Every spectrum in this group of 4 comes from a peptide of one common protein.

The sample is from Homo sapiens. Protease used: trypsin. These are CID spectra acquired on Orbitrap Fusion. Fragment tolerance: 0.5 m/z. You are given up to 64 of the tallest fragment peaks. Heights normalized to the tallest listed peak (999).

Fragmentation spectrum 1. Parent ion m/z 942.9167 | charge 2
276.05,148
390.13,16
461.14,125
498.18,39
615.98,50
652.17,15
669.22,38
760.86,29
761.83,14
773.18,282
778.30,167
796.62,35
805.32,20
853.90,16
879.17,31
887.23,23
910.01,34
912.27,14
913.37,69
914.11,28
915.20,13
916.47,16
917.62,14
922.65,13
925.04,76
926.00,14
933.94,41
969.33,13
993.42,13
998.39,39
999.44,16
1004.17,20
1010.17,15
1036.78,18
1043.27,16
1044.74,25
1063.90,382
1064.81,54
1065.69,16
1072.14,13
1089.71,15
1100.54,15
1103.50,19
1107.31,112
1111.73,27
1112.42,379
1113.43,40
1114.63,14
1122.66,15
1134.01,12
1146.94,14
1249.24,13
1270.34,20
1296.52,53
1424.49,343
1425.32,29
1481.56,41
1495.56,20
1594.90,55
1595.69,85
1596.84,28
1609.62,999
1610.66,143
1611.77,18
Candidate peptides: {"(+229.16)-C(+57.02)APGYYGNPSQGQPC(+57.02)": "confident, 99%"}
Ions assigned:
276.05: y2
773.18: y7
887.23: y8
1107.31: y10
1270.34: y11
1424.49: y13
390.13: b1
778.30: b5
998.39: b7
1112.42: b8
1296.52: b10
1481.56: b12
1609.62: b13
913.37: a6
461.14: y4 or b2
933.94: precursor-H2O 2+
999.44: b7 isotope
1113.43: b8 isotope
1425.32: y13 isotope
1610.66: b13 isotope

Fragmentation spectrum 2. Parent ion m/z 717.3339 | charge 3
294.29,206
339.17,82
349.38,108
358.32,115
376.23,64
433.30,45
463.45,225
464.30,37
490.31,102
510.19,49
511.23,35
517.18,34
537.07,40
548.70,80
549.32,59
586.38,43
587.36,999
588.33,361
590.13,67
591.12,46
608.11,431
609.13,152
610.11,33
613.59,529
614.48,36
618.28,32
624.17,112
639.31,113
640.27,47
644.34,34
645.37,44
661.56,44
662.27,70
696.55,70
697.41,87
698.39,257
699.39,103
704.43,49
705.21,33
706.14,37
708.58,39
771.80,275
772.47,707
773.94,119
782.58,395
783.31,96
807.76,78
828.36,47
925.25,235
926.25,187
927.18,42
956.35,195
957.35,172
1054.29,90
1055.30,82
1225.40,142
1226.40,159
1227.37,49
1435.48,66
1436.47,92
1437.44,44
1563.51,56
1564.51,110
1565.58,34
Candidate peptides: {"C(+57.02)ESC(+57.02)APGYEGNPIQPGGK(+229.16)": "confident, 99%"}
Ions assigned:
376.23: y1
433.30: y2
490.31: y3
587.36: y4
294.29: y4 2+
358.32: y5 2+
828.36: y6
548.70: y9 2+
771.80: y13 2+
537.07: b4
608.11: b5
705.21: b6
925.25: b8
1054.29: b9
1225.40: b11
1435.48: b13
1563.51: b14
782.58: b14 2+
697.41: y5-H2O
698.39: y5-NH3
590.13: b5-H2O
463.45: y7 2+ or b8 2+
613.59: y10 2+ or b11 2+
588.33: y4 isotope
609.13: b5 isotope
699.39: y5-NH3 isotope

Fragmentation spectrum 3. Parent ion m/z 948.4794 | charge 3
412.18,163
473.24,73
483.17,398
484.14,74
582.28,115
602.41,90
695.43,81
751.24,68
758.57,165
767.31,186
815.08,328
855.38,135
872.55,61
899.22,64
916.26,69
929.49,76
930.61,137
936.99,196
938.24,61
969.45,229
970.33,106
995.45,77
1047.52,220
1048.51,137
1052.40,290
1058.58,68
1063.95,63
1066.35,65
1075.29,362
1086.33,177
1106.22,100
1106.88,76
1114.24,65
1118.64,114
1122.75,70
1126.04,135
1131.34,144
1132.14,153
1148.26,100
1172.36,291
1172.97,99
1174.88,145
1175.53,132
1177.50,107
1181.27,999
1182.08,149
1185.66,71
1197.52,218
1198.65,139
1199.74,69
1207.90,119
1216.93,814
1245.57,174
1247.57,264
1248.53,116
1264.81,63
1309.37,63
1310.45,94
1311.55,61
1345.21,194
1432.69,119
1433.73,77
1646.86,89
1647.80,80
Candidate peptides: {"(+229.16)-IESSSSQVAEGQTLDLNC(+57.02)LVAGQAH": "fairly confident, 90%"}
Ions assigned:
412.18: y4
483.17: y5
582.28: y6
695.43: y7
855.38: y8
969.45: y9
1197.52: y11
899.22: y17 2+
1047.52: b8
1118.64: b9
1247.57: b10
1432.69: b12
767.31: b13 2+
1646.86: b14
938.24: b16 2+
995.45: b17 2+
1075.29: b18 2+
1181.27: b20 2+
1216.93: b21 2+
1245.57: b22 2+
1309.37: b23 2+
1177.50: y23-H2O 2+
758.57: b13-H2O 2+
815.08: b14-H2O 2+
872.55: b15-H2O 2+
1122.75: b19-H2O 2+
484.14: y5 isotope
970.33: y9 isotope
1048.51: b8 isotope
1198.65: y11 isotope
1248.53: b10 isotope
1433.73: b12 isotope
1647.80: b14 isotope

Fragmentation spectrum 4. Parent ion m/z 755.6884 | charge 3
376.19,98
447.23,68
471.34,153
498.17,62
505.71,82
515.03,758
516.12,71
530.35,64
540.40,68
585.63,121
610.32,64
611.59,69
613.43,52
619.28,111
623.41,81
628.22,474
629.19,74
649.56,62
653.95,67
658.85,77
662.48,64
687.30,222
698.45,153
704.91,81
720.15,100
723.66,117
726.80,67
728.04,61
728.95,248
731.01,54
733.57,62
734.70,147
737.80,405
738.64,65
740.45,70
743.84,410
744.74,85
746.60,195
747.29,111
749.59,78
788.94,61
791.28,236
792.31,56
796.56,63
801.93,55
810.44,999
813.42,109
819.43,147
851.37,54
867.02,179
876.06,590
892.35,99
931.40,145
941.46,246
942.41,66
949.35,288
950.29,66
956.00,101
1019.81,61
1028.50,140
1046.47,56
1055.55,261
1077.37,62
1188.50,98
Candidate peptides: {"(+229.16)-IQNLDQSC(+57.02)QGTYIC(+57.02)QAH": "confident, 99%"}
Ions assigned:
515.03: y4
628.22: y5
791.28: y6
892.35: y7
949.35: y8
1077.37: y9
619.28: y10 2+
726.80: y12 2+
471.34: b2
698.45: b4
813.42: b5
941.46: b6
1028.50: b7
1188.50: b8
658.85: b9 2+
687.30: b10 2+
737.80: b11 2+
819.43: b12 2+
876.06: b13 2+
956.00: b14 2+
1055.55: b16 2+
498.17: y4-NH3
931.40: y8-H2O
728.95: b11-H2O 2+
810.44: b12-H2O 2+
867.02: b13-H2O 2+
1046.47: b16-H2O 2+
516.12: y4 isotope
629.19: y5 isotope
792.31: y6 isotope
942.41: b6 isotope
950.29: y8 isotope

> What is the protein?
Basement membrane-specific heparan sulfate proteoglycan core protein (HSPG2, P98160).